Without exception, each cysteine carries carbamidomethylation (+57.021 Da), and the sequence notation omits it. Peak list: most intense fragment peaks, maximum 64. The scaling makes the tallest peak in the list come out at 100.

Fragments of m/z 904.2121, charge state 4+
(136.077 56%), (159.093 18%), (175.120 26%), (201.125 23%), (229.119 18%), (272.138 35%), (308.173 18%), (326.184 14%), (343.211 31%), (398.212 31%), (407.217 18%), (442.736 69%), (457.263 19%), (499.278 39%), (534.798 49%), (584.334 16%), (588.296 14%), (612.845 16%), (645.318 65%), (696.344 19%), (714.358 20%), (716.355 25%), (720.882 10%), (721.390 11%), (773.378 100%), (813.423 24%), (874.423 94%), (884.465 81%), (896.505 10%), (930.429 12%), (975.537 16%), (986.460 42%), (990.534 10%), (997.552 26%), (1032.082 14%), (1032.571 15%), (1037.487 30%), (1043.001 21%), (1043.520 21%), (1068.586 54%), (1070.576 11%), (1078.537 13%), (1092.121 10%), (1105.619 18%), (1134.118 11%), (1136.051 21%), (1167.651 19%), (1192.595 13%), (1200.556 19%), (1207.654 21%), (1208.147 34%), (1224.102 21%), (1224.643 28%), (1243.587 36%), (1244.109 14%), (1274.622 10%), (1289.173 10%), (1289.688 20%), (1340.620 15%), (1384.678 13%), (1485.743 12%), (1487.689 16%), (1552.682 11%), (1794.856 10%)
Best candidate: RN(deam)GQLGSVALAVGFSLALGHLFGM(ox)YYTGAGMNPAR, 98%
Modified residues: deamidation on N2 and oxidation on M24; Molecular formula: C161H249N45O46S2; Theoretical neutral mass: 3612.7970 Da; Matched intensity: 80%; Protein match: Lens fiber major intrinsic protein (MIP, P30301); Position in protein: 153-187; Observed mass: 3612.819 Da
Explained peaks:
175.120 → y1
343.211 → y3
588.296 → y5
645.318 → y6
716.355 → y7
773.378 → y8
874.423 → y9
1037.487 → y10
1200.556 → y11
986.460 → y18^2
1078.537 → y20^2
1224.102 → y23^2
272.138 → b2
714.358 → b7
813.423 → b8
407.217 → b8^2
884.465 → b9
442.736 → b9^2
997.552 → b10
499.278 → b10^2
1068.586 → b11
534.798 → b11^2
1167.651 → b12
584.334 → b12^2
612.845 → b13^2
975.537 → b20^2
1032.082 → b21^2
1105.619 → b22^2
1134.118 → b23^2
1207.654 → b24^2
1289.173 → b25^2
326.184 → y3-NH3
1340.620 → y13-CH4SO
1487.689 → y14-CH4SO
1794.856 → y17-CH4SO
1485.743 → y29-NH3^2
696.344 → b7-H2O
398.212 → b8-H2O^2
720.882 → b15-H2O^2
201.125 → internal-SL
308.173 → internal-LGH
136.077 → immonium Y
721.390 → b15-H2O^2+i
1208.147 → b24^2+i

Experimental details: Organism(s): Homo sapiens. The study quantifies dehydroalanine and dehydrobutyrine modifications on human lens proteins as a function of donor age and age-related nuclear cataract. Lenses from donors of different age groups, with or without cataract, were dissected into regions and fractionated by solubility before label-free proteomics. Conditions of this sample: material: lens fiber cells; extract: urea-insoluble fraction. Protease for the digest: trypsin. MS2 spectra: HCD, acquired on Q Exactive.